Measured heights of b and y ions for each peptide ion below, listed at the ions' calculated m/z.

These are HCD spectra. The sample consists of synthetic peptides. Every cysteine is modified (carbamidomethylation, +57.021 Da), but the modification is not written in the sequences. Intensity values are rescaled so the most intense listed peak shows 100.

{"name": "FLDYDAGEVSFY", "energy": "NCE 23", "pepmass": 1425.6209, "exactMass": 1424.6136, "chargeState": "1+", "peak_list": [[261.160, 1, "b2"], [329.150, 1, "y2"], [376.187, 2, "b3"], [416.182, 2, "y3"], [515.250, 2, "y4"], [539.250, 2, "b4"], [644.293, 1, "y5"], [654.277, 8, "b5"], [701.314, 6, "y6"], [725.314, 15, "b6"], [772.351, 11, "y7"], [782.336, 10, "b7"], [887.378, 6, "y8"], [911.378, 59, "b8"], [1010.447, 100, "b9"], [1050.442, 5, "y9"], [1097.479, 34, "b10"], [1165.468, 3, "y10"], [1244.547, 30, "b11"]]}

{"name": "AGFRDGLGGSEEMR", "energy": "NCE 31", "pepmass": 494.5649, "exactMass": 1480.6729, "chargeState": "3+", "peak_list": [[129.066, 10, "b2"], [175.119, 30, "y1"], [306.159, 45, "y2"], [326.142, 10, "y5^2"], [354.653, 2, "y6^2"], [432.235, 6, "b4"], [435.202, 57, "y3"], [547.262, 7, "b5"], [564.245, 56, "y4"], [603.780, 7, "y11^2"], [604.284, 48, "b6"], [651.277, 41, "y5"], [677.314, 45, "y12^2"], [705.825, 60, "y13^2"], [708.298, 36, "y6"], [717.368, 52, "b7"], [765.320, 100, "y7"], [774.389, 28, "b8"], [831.411, 20, "b9"], [918.443, 5, "b10"], [935.425, 3, "y9"]]}

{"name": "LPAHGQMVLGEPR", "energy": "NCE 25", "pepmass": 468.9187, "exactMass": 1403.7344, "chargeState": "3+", "peak_list": [[175.119, 1, "y1"], [211.144, 1, "b2"], [272.172, 29, "y2"], [286.164, 12, "y5^2"], [302.664, 4, "b6^2"], [335.698, 1, "y6^2"], [368.184, 13, "b7^2"], [401.214, 5, "y3"], [401.218, 5, "y7^2"], [417.718, 13, "b8^2"], [419.240, 1, "b4"], [458.236, 81, "y4"], [474.260, 1, "b9^2"], [476.262, 1, "b5"], [562.287, 5, "y10^2"], [571.320, 100, "y5"], [597.806, 4, "y11^2"], [604.320, 9, "b6"], [646.332, 33, "y12^2"], [670.388, 14, "y6"], [735.361, 39, "b7"], [801.429, 3, "y7"], [834.429, 30, "b8"], [929.487, 1, "y8"], [947.513, 1, "b9"], [986.509, 2, "y9"], [1004.535, 1, "b10"]]}

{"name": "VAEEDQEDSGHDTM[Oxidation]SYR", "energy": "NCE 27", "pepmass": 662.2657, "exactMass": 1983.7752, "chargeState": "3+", "peak_list": [[171.113, 46, "b2"], [175.119, 2, "y1"], [300.155, 10, "b3"], [338.182, 1, "y2"], [425.214, 2, "y3"], [429.198, 4, "b4"], [463.195, 2, "y7^2"], [491.706, 3, "y8^2"], [535.222, 12, "y9^2"], [544.225, 2, "b5"], [572.250, 2, "y4"], [592.735, 12, "y10^2"], [657.257, 15, "y11^2"], [672.284, 1, "b6"], [673.297, 5, "y5"], [721.286, 14, "y12^2"], [778.800, 44, "y13^2"], [788.324, 6, "y6"], [843.321, 54, "y14^2"], [907.842, 100, "y15^2"], [916.353, 1, "b8"], [943.361, 75, "y16^2"], [982.405, 3, "y8"], [1069.437, 5, "y9"], [1184.464, 4, "y10"], [1313.506, 2, "y11"]]}

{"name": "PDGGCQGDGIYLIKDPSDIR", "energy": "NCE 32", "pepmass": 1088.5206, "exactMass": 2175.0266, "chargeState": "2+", "peak_list": [[175.119, 4, "y1"], [288.203, 53, "y2"], [403.230, 4, "y3"], [487.161, 5, "b5"], [587.315, 100, "y5"], [615.219, 7, "b6"], [702.342, 12, "y6"], [787.268, 15, "b8"], [830.437, 14, "y7"], [943.521, 11, "y8"], [957.373, 8, "b10"], [982.481, 8, "y18^2"], [1056.605, 11, "y9"], [1120.436, 5, "b11"], [1219.668, 17, "y10"], [1233.521, 4, "b12"], [1346.604, 4, "b13"], [1389.774, 12, "y12"], [1589.726, 15, "b15"], [1888.838, 3, "b18"]]}

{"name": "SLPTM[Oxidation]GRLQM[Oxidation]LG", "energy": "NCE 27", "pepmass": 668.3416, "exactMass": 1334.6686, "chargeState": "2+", "peak_list": [[189.123, 1, "y2"], [201.123, 4, "b2"], [298.176, 1, "b3"], [336.159, 3, "y3"], [399.224, 1, "b4"], [464.217, 1, "y4"], [469.233, 1, "y8^2"], [500.766, 1, "b9^2"], [519.757, 1, "y9^2"], [546.259, 1, "b5"], [568.284, 100, "y10^2"], [574.284, 3, "b10^2"], [577.301, 1, "y5"], [624.826, 1, "y11^2"], [630.826, 1, "b11^2"], [733.403, 1, "y6"], [759.382, 1, "b7"], [790.424, 3, "y7"], [872.466, 1, "b8"], [937.459, 3, "y8"], [1000.524, 1, "b9"], [1038.507, 3, "y9"], [1135.560, 8, "y10"], [1147.560, 1, "b10"]]}

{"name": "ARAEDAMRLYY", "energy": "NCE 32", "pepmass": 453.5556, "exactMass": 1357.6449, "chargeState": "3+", "peak_list": [[182.081, 34, "y1"], [214.616, 1, "b4^2"], [228.146, 3, "b2"], [272.130, 1, "b5^2"], [299.183, 2, "b3"], [307.648, 1, "b6^2"], [345.145, 5, "y2"], [428.225, 10, "b4"], [451.219, 100, "b8^2"], [507.761, 33, "b9^2"], [543.252, 43, "b5"], [589.293, 28, "b10^2"], [745.370, 21, "y5"], [816.407, 3, "y6"], [931.434, 1, "y7"], [1014.515, 1, "b9"]]}

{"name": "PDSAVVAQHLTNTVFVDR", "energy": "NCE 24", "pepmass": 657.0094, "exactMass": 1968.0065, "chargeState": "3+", "peak_list": [[175.119, 19, "y1"], [213.087, 67, "b2"], [290.146, 5, "y2"], [300.119, 27, "b3"], [371.156, 35, "b4"], [389.214, 5, "y3"], [425.725, 2, "y7^2"], [453.227, 38, "b9^2"], [470.225, 34, "b5"], [509.769, 27, "b10^2"], [536.283, 28, "y4"], [560.293, 15, "b11^2"], [569.293, 17, "b6"], [601.320, 25, "y10^2"], [617.315, 7, "b12^2"], [635.351, 14, "y5"], [640.330, 10, "b7"], [665.349, 10, "y11^2"], [667.839, 13, "b13^2"], [700.868, 47, "y12^2"], [717.373, 4, "b14^2"], [736.399, 10, "y6"], [750.402, 91, "y13^2"], [768.389, 8, "b8"], [790.907, 4, "b15^2"], [799.936, 55, "y14^2"], [835.455, 26, "y15^2"], [840.441, 3, "b16^2"], [850.442, 20, "y7"], [878.971, 100, "y16^2"], [905.448, 5, "b9"], [936.484, 60, "y17^2"], [951.489, 39, "y8"], [1064.573, 19, "y9"], [1201.632, 7, "y10"], [1400.728, 4, "y12"]]}

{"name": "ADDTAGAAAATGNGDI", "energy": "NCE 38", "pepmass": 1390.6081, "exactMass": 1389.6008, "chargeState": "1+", "peak_list": [[132.102, 19, "y1"], [302.098, 53, "b3"], [403.146, 69, "b4"], [474.183, 44, "b5"], [531.205, 89, "b6"], [602.242, 100, "b7"], [673.279, 60, "b8"]]}

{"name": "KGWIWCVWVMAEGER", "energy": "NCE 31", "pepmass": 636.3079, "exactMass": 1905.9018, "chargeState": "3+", "peak_list": [[175.119, 24, "y1"], [361.183, 18, "y3"], [485.287, 8, "b4"], [490.226, 30, "y4"], [561.263, 52, "y5"], [692.303, 100, "y6"], [791.372, 50, "y7"], [831.397, 9, "b6"], [930.465, 58, "b7"], [977.451, 22, "y8"], [1116.545, 33, "b8"], [1215.613, 7, "b9"]]}

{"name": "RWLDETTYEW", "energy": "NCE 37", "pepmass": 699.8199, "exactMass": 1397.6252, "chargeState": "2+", "peak_list": [[205.097, 81, "y1"], [334.140, 5, "y2"], [343.188, 6, "b2"], [456.272, 16, "b3"], [571.299, 100, "b4"], [700.341, 46, "b5"], [801.389, 19, "b6"], [902.437, 55, "b7"], [1065.500, 27, "b8"], [1194.543, 37, "b9"]]}